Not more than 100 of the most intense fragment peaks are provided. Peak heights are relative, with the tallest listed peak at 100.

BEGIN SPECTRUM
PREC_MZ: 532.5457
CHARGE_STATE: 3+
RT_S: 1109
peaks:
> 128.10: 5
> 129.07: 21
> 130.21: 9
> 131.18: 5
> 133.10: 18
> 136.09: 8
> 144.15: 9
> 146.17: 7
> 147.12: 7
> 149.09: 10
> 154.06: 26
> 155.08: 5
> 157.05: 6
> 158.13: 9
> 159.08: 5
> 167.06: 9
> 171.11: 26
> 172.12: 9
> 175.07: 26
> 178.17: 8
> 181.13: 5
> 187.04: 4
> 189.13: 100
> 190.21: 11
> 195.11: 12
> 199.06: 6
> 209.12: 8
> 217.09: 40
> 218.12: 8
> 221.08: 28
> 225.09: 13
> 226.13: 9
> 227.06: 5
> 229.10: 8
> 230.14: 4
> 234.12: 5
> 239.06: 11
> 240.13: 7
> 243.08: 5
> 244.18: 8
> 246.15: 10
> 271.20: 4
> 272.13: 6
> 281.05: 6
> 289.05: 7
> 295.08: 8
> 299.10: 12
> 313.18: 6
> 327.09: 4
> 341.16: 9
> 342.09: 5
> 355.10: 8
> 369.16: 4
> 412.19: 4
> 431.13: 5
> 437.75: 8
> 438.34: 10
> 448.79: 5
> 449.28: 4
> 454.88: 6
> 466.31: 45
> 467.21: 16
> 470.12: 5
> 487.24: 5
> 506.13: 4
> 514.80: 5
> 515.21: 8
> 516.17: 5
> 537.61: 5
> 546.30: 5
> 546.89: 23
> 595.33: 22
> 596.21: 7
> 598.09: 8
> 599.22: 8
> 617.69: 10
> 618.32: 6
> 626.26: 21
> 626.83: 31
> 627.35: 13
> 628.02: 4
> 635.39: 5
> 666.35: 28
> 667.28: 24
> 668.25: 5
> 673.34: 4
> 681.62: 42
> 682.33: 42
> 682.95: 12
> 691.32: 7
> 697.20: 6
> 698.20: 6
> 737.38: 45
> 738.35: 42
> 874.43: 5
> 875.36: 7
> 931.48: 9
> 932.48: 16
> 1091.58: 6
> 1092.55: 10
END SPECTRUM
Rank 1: SEQC[Carbamidomethyl]C[Carbamidomethyl]GHAAEGYAR (prob. 99%)
PTMs: carbamidomethylation on C4 and carbamidomethylation on C5
Monoisotopic mass: 1594.6253 Da
Precursor mass error: -6.3 ppm
Cleavages seen: 10 of 13
Protein: Acetolactate synthase (AB1Y20_005076, A0AB34J562)
Residues: 89-102
Measured neutral mass: 1594.615 Da
Residues whose order the peaks leave open: S1-E2, E10-Y12
Peak labels:
* 189.13 = a2
* 466.31 = y4 or y9 2+
* 737.38 = y7
* 217.09 = b2
* 666.35 = y6
* 175.07 = y1
* 595.33 = y5
* 626.26 = y11 2+
* 246.15 = y2
* 158.13 = y1-NH3
* 931.48 = y9
* 136.09 = Y immonium
* 437.75 = y8 2+
* 229.10 = y2-NH3
* 596.21 = y5 iso1
* 199.06 = b2-H2O
* 1091.58 = y10
* 874.43 = y8
* 546.30 = y10 2+
* 487.24 = b4-H2O
* 369.16 = y7 2+
* 449.28 = y4-NH3

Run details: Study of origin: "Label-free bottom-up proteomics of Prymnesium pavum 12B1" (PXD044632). The sample originates from Prymnesium parvum. Sample conditions: strain: 12B1; material: lyophilized cell pellet; extract: tryptic peptides (urea/SDS lysate). Digestion of the proteins employed trypsin. MS/MS on Orbitrap Fusion, fragmentation by HCD. Fragment tolerance: 0.5 m/z.